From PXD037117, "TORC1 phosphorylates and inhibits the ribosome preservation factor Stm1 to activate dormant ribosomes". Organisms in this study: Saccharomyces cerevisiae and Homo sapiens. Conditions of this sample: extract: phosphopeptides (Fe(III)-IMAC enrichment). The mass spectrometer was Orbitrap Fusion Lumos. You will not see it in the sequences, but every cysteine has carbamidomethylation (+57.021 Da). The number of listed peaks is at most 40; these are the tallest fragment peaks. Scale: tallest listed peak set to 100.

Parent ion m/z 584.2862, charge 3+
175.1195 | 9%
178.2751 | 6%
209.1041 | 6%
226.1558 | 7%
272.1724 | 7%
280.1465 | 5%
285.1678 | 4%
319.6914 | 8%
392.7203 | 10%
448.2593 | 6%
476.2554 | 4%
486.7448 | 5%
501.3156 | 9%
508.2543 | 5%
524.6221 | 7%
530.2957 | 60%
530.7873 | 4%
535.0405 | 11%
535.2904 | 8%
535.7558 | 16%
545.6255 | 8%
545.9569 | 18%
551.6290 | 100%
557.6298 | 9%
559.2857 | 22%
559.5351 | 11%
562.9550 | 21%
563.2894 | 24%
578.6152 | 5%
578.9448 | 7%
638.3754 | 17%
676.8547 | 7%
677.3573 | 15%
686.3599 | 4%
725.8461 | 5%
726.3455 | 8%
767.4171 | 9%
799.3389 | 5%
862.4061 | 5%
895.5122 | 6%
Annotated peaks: y1 +R 175.1195, y4 +QVV 501.3156, y5 +H 638.3754, y5^2+ 319.6914, y6 +E 767.4171, y7 +K 895.5122, y7^2+ 448.2593, b2 +RQ 285.1678, b8-H3PO4^2+ 508.2543, parent-H3PO4^3+ 551.6290, parent-CH4SO^3+ 562.9550, parent-NH3^3+ 578.6152, parent-CH4SO^3+ 13C 563.2894, parent-NH3^3+ 13C 578.9448
Best hit: RQS[Phospho]M[Oxidation]KEKEHQVVR
Posterior probability: 0.99
Modified residues: phosphorylation on S3 and oxidation on M4; Calculated monoisotopic mass: 1749.8346 Da; Explained intensity: 46%; Order not fixed by the main ion series: R1-Q2, S3-E6, Q10-V12